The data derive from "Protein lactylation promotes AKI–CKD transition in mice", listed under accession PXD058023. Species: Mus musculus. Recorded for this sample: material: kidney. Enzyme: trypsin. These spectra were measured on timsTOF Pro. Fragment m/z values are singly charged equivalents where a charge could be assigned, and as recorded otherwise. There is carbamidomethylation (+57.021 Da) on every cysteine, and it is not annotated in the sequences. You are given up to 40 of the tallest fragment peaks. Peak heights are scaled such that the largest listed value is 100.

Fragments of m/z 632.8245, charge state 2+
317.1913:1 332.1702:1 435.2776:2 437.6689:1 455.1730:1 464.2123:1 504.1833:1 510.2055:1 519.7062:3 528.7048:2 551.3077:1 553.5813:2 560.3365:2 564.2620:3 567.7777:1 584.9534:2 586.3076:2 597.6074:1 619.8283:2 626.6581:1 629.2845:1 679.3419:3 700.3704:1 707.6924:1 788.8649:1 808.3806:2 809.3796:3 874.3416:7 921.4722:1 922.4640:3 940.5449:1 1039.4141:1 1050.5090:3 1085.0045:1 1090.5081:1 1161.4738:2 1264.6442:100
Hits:
1. K[+86.0368]ELEEDFIR [low, 40%]
2. another sequence or form [low, 60%]
Observed mass: 1263.634 Da
Explained peaks: y3 = 435.2776 | y5 = 679.3419 | y6 = 808.3806 | y7 = 921.4722 | y8 = 1050.5090 | b4 = 586.3076 | precursor = 1264.6442